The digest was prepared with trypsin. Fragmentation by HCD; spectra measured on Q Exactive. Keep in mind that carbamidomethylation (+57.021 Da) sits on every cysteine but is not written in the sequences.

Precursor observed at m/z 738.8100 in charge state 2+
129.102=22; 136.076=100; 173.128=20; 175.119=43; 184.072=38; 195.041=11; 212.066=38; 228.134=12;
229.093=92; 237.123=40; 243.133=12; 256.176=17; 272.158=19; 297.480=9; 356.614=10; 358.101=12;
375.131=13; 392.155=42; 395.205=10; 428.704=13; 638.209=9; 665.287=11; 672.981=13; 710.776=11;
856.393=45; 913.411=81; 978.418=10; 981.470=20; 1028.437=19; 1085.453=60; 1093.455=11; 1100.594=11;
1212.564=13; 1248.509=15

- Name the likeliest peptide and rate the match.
  NNYGN[Deamidated]GPGSGYGYR
Certainty: 0.99
Other candidates: none found

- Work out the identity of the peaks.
  175.119 is y1 | 395.205 is y3 | 856.393 is y8 | 428.704 is y8^2+ | 913.411 is y9 | 1028.437 is y10 | 1085.453 is y11 | 1248.509 is y12 | 229.093 is b2 | 392.155 is b3 | 212.066 is b2-NH3 | 375.131 is b3-NH3 | 136.076 is immonium Y

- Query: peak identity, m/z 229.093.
  The m/z 229.093 peak is b2, meaning the first 2 residues (NN), charge 1+.